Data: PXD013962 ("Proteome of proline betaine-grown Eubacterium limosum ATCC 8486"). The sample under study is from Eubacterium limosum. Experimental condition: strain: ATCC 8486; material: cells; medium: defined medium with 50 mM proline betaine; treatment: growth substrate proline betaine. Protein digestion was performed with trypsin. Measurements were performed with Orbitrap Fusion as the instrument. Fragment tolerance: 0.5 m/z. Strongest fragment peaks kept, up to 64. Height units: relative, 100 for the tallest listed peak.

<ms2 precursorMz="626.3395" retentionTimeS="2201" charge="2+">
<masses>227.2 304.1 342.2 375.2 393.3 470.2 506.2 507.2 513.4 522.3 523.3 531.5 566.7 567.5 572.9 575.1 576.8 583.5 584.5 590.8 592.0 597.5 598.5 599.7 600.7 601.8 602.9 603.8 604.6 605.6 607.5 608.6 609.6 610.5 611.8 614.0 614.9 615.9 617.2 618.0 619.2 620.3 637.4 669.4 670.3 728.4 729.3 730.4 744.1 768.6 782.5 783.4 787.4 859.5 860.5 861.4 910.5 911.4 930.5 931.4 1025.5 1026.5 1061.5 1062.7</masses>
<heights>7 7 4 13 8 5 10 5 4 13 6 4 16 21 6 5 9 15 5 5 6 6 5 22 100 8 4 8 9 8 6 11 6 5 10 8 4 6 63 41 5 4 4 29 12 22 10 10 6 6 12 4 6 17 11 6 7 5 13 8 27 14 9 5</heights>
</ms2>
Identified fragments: 393.3 y3 +FAR; 522.3 y4 +E; 669.4 y5 +F; 782.5 y6 +L; 910.5 y7 +Q; 1025.5 y8 +D; 513.4 y8^2; 227.2 b2 +LL; 342.2 b3 +D; 470.2 b4 +Q; 583.5 b5 +L; 730.4 b6 +F; 859.5 b7 +E; 375.2 y3-H2O; 617.2 prec-H2O^2; 523.3 y4 M+1; 584.5 b5 M+1; 670.3 y5 M+1; 783.4 y6 M+1; 860.5 b7 M+1; 911.4 y7 M+1; 1026.5 y8 M+1
Top candidate: LLDQLFEFAR, 99%
Modified residues: none | Chemical formula: C59H90N14O16 | Theoretical neutral mass: 1250.6659 Da | Bonds covered: 6 of 9 | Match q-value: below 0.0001 | Observed mass: 1250.664 Da | Order not shown by the fragments: F8-R10